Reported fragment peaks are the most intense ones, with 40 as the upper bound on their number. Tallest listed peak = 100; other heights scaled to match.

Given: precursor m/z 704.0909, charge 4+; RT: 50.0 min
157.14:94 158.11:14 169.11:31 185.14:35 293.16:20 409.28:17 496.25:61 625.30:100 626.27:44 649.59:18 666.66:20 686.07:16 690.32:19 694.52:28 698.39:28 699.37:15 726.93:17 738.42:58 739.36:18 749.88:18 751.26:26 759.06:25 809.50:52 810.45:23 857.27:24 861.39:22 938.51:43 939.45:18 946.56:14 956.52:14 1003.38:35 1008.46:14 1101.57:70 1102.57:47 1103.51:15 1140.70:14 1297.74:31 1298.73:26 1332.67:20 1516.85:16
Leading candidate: AISATHIGPYETM[+15.9949]QPVYEAIESYAR
Probability: 0.99
Elemental formula: C125H189N31O41S | Precursor mass error: -1.2 ppm | Explained intensity: 76% | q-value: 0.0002 | From protein: Transcription activator effector binding (Ccel_3263, B8I0Z6) | Protein's organism: Ruminiclostridium cellulolyticum
Peak identities:
* 157.14 = a2 or y1-18
* 185.14 = b2
* 409.28 = y3
* 496.25 = y4
* 625.30 = y5
* 626.27 = y5 13C
* 649.59 = y11^2+
* 686.07 = b13-18^2+
* 694.52 = b7
* 738.42 = y6
* 739.36 = y6 13C
* 749.88 = b14-18^2+
* 759.06 = b14^2+
* 809.50 = y7
* 810.45 = y7 13C
* 857.27 = b16^2+
* 938.51 = y8
* 939.45 = y8 13C
* 1003.38 = b18^2+
* 1101.57 = y9
* 1102.57 = y9 13C
* 1140.70 = b11
* 1297.74 = y11
* 1298.73 = y11 13C
* 1516.85 = b14

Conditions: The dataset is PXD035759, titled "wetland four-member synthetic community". Recorded for this sample: organism: Ruminiclostridium cellulolyticum + Desulfovibrio vulgaris + Methanospirillum hungatei + Methanosaeta concilii; strain: H10 + Hildenborough + JF-1 + GP6; material: cells (quad-culture cell pellet); medium: modified VM medium with 10 g/L cellulose. Protein cleavage by trypsin. Fragmentation was carried out by HCD, with LTQ Orbitrap Elite as the instrument. Low-resolution MS/MS; allow 0.5 m/z on fragment masses.